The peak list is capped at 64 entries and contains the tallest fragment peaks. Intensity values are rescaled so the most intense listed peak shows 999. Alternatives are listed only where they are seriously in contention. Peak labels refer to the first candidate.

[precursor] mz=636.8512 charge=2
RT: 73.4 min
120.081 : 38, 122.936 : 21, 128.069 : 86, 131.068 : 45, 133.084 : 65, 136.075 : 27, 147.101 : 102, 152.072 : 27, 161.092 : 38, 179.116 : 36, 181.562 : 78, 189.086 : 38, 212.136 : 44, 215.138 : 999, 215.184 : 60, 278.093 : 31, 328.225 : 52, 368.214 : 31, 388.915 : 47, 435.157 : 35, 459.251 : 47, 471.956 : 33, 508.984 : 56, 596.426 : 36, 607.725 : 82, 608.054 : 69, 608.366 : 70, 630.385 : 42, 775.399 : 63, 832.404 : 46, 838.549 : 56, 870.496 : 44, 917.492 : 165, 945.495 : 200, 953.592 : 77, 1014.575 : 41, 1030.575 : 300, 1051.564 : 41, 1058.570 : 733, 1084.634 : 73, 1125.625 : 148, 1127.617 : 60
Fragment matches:
mz,ion
215.138,y2
328.225,y3
838.549,y8
953.592,y9
1084.634,y10
189.086,b2
435.157,b4
832.404,b8
945.495,b9
1058.570,b10
161.092,a2
917.492,a9
1030.575,a10
Best hit: STMDALRGLLPV
Est. probability: 0.99
Modified residues: none | Chemical formula: C55H97N15O17S | Error: -2.3 ppm | Intensity explained: 64% | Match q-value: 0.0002 | Protein match: Mesothelin (MSLN, Q13421) | Residues: 243-254 | Observed mass: 1271.688 Da | Order not shown by the fragments: S1-T2, A5-G8, P11-V12

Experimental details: Sample organism: Homo sapiens. The sample: material: tear fluid; extract: endogenous peptides (10 kDa filtrate). Was there a digestion step? No, the peptides were measured without protease treatment. MS2 spectra: HCD, acquired on Orbitrap Eclipse.